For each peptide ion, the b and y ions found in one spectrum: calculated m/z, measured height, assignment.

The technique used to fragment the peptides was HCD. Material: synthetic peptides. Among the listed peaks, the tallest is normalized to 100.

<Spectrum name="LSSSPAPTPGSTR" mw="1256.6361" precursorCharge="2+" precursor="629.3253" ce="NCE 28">
<productMz>201.1234 288.1554 358.1903 375.1874 442.2352 485.7513 517.2729 715.3734 786.4105 883.4632 1057.5272</productMz>
<y>17 6 17 16 51 14 22 65 10 100 11</y>
<annotation>"b2+" "b3+" "y7++" "b4+" "y9++" "y10++" "y5+" "y7+" "y8+" "y9+" "y11+"</annotation>
</Spectrum>

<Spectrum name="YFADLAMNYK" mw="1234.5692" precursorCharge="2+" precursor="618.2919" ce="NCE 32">
<productMz>147.1128 310.1761 311.1390 382.1761 424.2191 463.2260 497.2031 555.2595 626.2966 681.3243 739.3807 854.4077 925.4448 1072.5132</productMz>
<y>6 11 42 6 24 1 5 23 29 1 27 34 100 19</y>
<annotation>"y1+" "y2+" "b2+" "b3+" "y3+" "y8++" "b4+" "y4+" "y5+" "b6+" "y6+" "y7+" "y8+" "y9+"</annotation>
</Spectrum>

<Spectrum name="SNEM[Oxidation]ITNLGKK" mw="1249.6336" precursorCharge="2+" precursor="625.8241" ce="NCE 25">
<productMz>147.1128 202.0822 275.2078 331.1248 332.2292 445.3133 460.7653 478.1602 525.2866 552.7713 559.3562 582.3081 591.2443 660.4039 692.2920 773.4880 806.3349 919.4189 920.5234 976.4404 1049.5659 1104.5354</productMz>
<y>29 50 9 35 33 16 13 43 100 1 23 33 22 100 9 61 8 18 50 2 32 8</y>
<annotation>"y1+" "b2+" "y2+" "b3+" "y3+" "y4+" "y8++" "b4+" "y9++" "b10++" "y5+" "y10++" "b5+" "y6+" "b6+" "y7+" "b7+" "b8+" "y8+" "b9+" "y9+" "b10+"</annotation>
</Spectrum>

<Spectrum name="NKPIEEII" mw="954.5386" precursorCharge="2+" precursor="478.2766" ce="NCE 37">
<productMz>132.1019 243.1452 245.1860 453.2820 582.3246 711.3672</productMz>
<y>100 23 14 9 25 44</y>
<annotation>"y1+" "b2+" "y2+" "b4+" "b5+" "b6+"</annotation>
</Spectrum>

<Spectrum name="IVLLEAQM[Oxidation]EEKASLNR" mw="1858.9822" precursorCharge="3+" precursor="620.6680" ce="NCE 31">
<productMz>175.1190 213.1598 326.2438 489.2780 560.3151 611.2982 646.8168 688.4100 711.3381 767.8801 824.4222 873.9564 946.4952</productMz>
<y>22 65 26 8 23 11 36 9 56 58 100 8 12</y>
<annotation>"y1+" "b2+" "b3+" "y4+" "y5+" "y10++" "y11++" "y6+" "y12++" "y13++" "y14++" "y15++" "y8+"</annotation>
</Spectrum>

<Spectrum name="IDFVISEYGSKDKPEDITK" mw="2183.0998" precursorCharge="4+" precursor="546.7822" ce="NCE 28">
<productMz>147.1128 229.1183 248.1605 351.6871 361.2445 376.1867 406.5506 415.7346 460.9050 473.2480 475.2551 476.2715 503.9192 527.2716 532.9299 537.2955 570.6246 580.8115 588.3392 603.6474 605.3141 609.3223 652.6702 690.8539 691.0125 702.3668 755.3752 790.4037 798.8912 830.4618 855.4332 904.9675 945.4888 1073.5837 1217.6372</productMz>
<y>5 51 4 3 8 19 1 2 8 1 8 5 2 1 20 1 58 2 1 19 1 15 28 23 24 9 20 4 100 3 96 23 2 1 1</y>
<annotation>"y1+" "b2+" "y2+" "y6++" "y3+" "b3+" "y11+++" "y7++" "y12+++" "y8++" "b4+" "y4+" "y13+++" "b14+++" "y14+++" "y9++" "y15+++" "y10++" "b5+" "y16+++" "y5+" "y11++" "y17+++" "y12++" "y18+++" "y6+" "y13++" "b14++" "y14++" "y7+" "y15++" "y16++" "y8+" "y9+" "y11+"</annotation>
</Spectrum>

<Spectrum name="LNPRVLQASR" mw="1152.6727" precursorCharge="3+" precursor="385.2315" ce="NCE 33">
<productMz>175.1190 228.1343 262.1510 333.1881 461.2467 463.7802 520.8016 574.3307 673.3992</productMz>
<y>21 6 3 6 6 100 24 3 8</y>
<annotation>"y1+" "b2+" "y2+" "y3+" "y4+" "y8++" "y9++" "y5+" "y6+"</annotation>
</Spectrum>

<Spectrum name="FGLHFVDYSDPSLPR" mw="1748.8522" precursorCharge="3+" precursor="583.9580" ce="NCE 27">
<productMz>272.1717 285.1739 342.6874 385.2558 408.7056 472.2878 533.7533 569.3406 591.2667 602.3085 684.3675 701.3770 771.3995 816.4039 979.4672 1066.4993 1181.5262</productMz>
<y>7 77 7 7 5 25 3 100 5 8 11 10 11 30 14 5 19</y>
<annotation>"y2+" "y5++" "y6++" "y3+" "b7++" "y4+" "b9++" "y5+" "b10++" "b5+" "y6+" "b6+" "y7+" "b7+" "b8+" "b9+" "b10+"</annotation>
</Spectrum>

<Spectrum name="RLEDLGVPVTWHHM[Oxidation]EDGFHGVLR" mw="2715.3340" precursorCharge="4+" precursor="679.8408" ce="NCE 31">
<productMz>175.1190 288.2030 291.1795 314.1767 342.6874 387.2714 392.2216 393.2245 399.2350 440.7480 444.2929 450.7379 484.2263 514.2620 515.2593 546.2527 579.9353 581.3518 588.7770 612.9581 627.3461 645.3091 657.3064 684.3675 702.3751 725.8359 758.3568 783.4359 785.4417 818.8755 869.3994 900.4686 918.9335 966.4571 967.4600 979.5571 1029.5112 1080.6047 1176.5466 1313.6056</productMz>
<y>12 3 16 4 5 1 2 17 2 2 21 3 3 26 8 2 4 12 4 1 6 35 16 100 1 9 2 64 18 5 12 4 5 2 23 3 3 2 2 3</y>
<annotation>"y1+" "y2+" "y5++" "b5++" "b6++" "y3+" "b7++" "y7++" "b3+" "b8++" "y4+" "y8++" "y12+++" "b4+" "y9++" "y13+++" "y14+++" "y5+" "y10++" "y15+++" "b5+" "y16+++" "y11++" "b6+" "b12++" "y12++" "b19+++" "b7+" "y7+" "y13++" "y14++" "y8+" "y15++" "b16++" "y16++" "b9+" "y9+" "b10+" "y10+" "y11+"</annotation>
</Spectrum>

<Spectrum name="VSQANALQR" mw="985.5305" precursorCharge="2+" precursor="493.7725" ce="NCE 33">
<productMz>175.1190 187.1077 301.1745 303.1775 315.1663 386.2034 400.7223 416.2616 444.2383 487.2987 500.2463 571.2834 601.3416 672.3787 684.3675 800.4373 887.4694</productMz>
<y>17 12 1 18 4 3 2 23 3 23 1 1 56 100 1 39 43</y>
<annotation>"y1+" "b2+" "y5++" "y2+" "b3+" "b4+" "y7++" "y3+" "y8++" "y4+" "b5+" "b6+" "y5+" "y6+" "b7+" "y7+" "y8+"</annotation>
</Spectrum>

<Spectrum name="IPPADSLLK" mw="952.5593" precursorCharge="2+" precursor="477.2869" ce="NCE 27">
<productMz>147.1128 211.1441 260.1969 308.1969 372.2185 373.2809 379.2340 420.7449 460.3130 494.2609 575.3399 581.2930 646.3770 694.3770 743.4298 807.4611 840.4825</productMz>
<y>2 13 1 1 8 1 1 100 2 1 1 1 1 2 44 1 4</y>
<annotation>"y1+" "b2+" "y2+" "b3+" "y7++" "y3+" "b4+" "y8++" "y4+" "b5+" "y5+" "b6+" "y6+" "b7+" "y7+" "b8+" "y8+"</annotation>
</Spectrum>

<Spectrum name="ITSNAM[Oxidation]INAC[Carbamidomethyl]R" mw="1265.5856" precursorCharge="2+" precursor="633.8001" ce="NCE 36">
<productMz>175.1190 215.1390 335.1496 406.1867 487.2511 520.2296 633.3137 780.3491 851.3862 965.4291 1052.4612</productMz>
<y>25 26 22 26 15 81 100 29 40 24 31</y>
<annotation>"y1+" "b2+" "y2+" "y3+" "b5+" "y4+" "y5+" "y6+" "y7+" "y8+" "y9+"</annotation>
</Spectrum>

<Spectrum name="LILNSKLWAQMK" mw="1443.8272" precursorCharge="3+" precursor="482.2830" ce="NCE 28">
<productMz>147.1128 227.1754 278.1533 332.1678 340.2595 388.7098 406.2119 452.7573 454.3024 477.2490 496.2733 541.3344 553.2948 609.8368 649.8681 663.3283 666.3788 669.4294 776.4124 782.5134 904.5073 991.5394 1105.5823</productMz>
<y>3 15 4 1 1 1 2 1 1 6 6 1 18 100 1 8 18 1 7 1 2 3 1</y>
<annotation>"y1+" "b2+" "y2+" "y5++" "b3+" "y6++" "y3+" "y7++" "b4+" "y4+" "y8++" "b5+" "y9++" "y10++" "b11++" "y5+" "y11++" "b6+" "y6+" "b7+" "y7+" "y8+" "y9+"</annotation>
</Spectrum>

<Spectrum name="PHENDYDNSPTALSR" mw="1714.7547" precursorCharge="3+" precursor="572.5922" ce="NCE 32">
<productMz>175.1190 235.1190 262.1510 297.1194 322.6899 364.1616 366.2060 375.2350 436.1645 446.2722 478.2045 493.1859 536.7020 547.3198 593.2314 644.3726 731.4046 756.2947 845.4476 871.3217 960.4745 985.3646 1072.3966</productMz>
<y>10 17 6 5 50 6 3 13 9 23 3 5 14 37 27 100 10 10 5 21 2 13 6</y>
<annotation>"y1+" "b2+" "y2+" "b5++" "y6++" "b3+" "y7++" "y3+" "b7++" "y4+" "b4+" "b8++" "b9++" "y5+" "b5+" "y6+" "y7+" "b6+" "y8+" "b7+" "y9+" "b8+" "b9+"</annotation>
</Spectrum>